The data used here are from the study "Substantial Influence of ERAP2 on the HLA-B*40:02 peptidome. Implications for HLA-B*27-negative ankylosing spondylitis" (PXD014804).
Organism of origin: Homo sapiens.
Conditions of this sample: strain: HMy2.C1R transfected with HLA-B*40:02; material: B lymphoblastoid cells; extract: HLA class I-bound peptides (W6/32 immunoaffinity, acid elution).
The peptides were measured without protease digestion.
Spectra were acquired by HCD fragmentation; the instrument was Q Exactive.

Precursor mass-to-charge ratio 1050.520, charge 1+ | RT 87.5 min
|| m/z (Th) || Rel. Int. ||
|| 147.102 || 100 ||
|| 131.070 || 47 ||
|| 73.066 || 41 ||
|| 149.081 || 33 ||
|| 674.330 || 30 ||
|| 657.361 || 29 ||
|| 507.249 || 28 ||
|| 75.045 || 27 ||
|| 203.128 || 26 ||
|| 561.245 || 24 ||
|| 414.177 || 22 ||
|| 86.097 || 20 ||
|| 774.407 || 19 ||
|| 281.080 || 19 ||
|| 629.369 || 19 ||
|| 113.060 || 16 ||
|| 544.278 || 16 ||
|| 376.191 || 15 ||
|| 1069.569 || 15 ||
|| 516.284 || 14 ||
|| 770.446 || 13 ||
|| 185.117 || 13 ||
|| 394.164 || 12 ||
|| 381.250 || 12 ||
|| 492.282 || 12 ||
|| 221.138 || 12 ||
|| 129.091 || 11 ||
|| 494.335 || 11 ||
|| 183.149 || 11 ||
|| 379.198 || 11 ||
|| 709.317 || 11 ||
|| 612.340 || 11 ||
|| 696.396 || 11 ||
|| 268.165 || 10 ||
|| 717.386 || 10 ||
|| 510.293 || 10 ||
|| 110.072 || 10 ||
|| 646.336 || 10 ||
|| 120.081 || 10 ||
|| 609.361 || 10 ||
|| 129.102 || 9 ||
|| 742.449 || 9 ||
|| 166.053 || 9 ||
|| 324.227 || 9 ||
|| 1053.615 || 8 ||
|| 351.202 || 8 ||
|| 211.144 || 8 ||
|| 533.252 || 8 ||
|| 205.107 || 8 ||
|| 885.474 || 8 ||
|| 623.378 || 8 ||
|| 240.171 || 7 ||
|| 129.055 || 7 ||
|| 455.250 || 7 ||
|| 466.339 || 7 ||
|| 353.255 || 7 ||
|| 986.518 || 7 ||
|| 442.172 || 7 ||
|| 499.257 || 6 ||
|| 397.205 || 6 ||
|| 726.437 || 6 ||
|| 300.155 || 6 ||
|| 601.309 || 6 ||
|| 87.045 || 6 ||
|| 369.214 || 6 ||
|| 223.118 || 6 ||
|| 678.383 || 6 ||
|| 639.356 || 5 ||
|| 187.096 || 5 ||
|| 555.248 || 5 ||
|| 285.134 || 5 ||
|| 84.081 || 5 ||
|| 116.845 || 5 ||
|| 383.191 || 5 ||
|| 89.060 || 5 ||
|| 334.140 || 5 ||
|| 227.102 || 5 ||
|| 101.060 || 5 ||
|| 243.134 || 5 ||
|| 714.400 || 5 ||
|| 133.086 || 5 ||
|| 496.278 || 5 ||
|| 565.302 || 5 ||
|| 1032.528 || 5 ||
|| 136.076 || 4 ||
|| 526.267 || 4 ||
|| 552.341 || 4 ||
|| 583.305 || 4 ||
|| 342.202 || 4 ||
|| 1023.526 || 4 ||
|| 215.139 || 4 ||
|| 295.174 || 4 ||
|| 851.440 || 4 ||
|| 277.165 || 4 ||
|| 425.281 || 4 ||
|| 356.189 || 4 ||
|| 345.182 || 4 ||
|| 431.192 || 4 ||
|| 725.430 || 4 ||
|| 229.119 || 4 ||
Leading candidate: FEGPILLDM[Oxidation] (prob. 99%)
Calculated monoisotopic mass: 1049.5103 Da
Explained intensity: 23%
Protein match: Zinc finger protein 292 (ZNF292, O60281)
Position in protein: 186-194
Precursor neutral mass: 1049.513 Da
Order taken from the database: F1-E2
Peak annotations: 657.361 b6; 507.249 y4; 86.097 imm. L/I; 774.407 y7; 281.080 y2; 629.369 a6; 544.278 b5; 516.284 a5; 770.446 b7; 394.164 y3; 717.386 y6; 120.081 imm. F; 742.449 a7; 166.053 y1; 885.474 b8; 986.518 parent-CH4SO; 639.356 b6-H2O; 334.140 b3; 526.267 b5-H2O; 431.192 b4